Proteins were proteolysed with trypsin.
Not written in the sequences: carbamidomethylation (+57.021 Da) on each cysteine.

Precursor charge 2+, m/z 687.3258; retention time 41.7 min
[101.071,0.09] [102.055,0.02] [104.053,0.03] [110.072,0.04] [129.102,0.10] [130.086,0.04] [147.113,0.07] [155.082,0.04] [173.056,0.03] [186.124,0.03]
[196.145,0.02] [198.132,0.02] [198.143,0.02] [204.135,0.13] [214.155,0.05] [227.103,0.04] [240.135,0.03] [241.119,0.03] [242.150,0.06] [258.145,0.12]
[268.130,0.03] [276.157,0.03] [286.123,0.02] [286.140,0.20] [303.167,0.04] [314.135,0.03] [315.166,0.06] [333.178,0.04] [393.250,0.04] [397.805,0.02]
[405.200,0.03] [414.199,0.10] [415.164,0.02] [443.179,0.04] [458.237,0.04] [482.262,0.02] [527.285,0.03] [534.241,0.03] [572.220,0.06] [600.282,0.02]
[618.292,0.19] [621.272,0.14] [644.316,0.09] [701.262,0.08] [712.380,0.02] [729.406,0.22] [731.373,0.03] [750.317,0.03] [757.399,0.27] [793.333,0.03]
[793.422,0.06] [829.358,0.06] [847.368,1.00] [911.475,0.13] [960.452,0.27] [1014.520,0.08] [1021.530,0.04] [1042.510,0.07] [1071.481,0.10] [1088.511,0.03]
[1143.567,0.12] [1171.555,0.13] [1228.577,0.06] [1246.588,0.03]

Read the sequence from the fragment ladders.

The precursor, m/z 687.3258 with charge state 2+, has neutral mass 1372.637 Da.

The y-ion series, read from the C-terminus, with a start of 19.018 (water plus a proton):
y1 147.113: +128.095 = K
y2 276.157: +129.044 = E
y3 405.200: +129.043 = E
y4 534.241: +129.041 = E
y5 621.272: +87.031 = S
y6 750.317: +129.045 = E
y7 847.368: +97.051 = P
y8 960.452: +113.084 = L/I
y9 1088.511: +128.059 = Q
Subtract the last y ion from the whole peptide (MH+): 285.13 = possibly E + R, or V + W

The b series goes from the N-terminus, and its starting value is a proton (1.007):
b2 173.056: +172.049 = possibly D + G
b3 286.140: +113.084 = L/I
b4 414.199: +128.059 = Q
b5 527.285: +113.086 = L/I

That gives {172.049}LQLPESEEEK; these steps do not settle the rest. Each L may be isoleucine.

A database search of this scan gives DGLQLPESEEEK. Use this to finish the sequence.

DG weighs 172.048, for the gap of 172.049.
Calculated mass 1372.636 Da; observed 1372.637 Da.

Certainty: 99%
Annotated peaks: 847.368 is y_7; 960.452 is y_8; 286.140 is b_3; 621.272 is y_5; 258.145 is a_3; 1071.481 is y_9-NH3; 129.102 is y_1-H2O; 414.199 is b_4; 101.071 is immonium Q; 701.262 is internal PESEEE; 147.113 is y_1; 572.220 is internal PESEE; 829.358 is y_7-H2O; 242.150 is internal LQ; 214.155 is internal LQ-CO; 443.179 is internal PESE; 130.086 is y_1-NH3; 227.103 is internal PE; 750.317 is y_6; 268.130 is b_3-H2O; 405.200 is y_3; 276.157 is y_2; 534.241 is y_4; 1088.511 is y_9; 314.135 is internal PES; 173.056 is b_2; 527.285 is b_5; 102.055 is immonium E
Apparently also in the isolation window: RATEWLPGMEGK, 2+, precursor 687.85. Ions: 204.135 is y_2; 333.178 is y_3; 458.237 is b_4; 618.292 is y_6; 644.316 is b_5; 731.373 is y_7; 757.399 is b_6; 911.475 is b_8; 1042.510 is b_9; 1171.555 is b_10; 1228.577 is b_11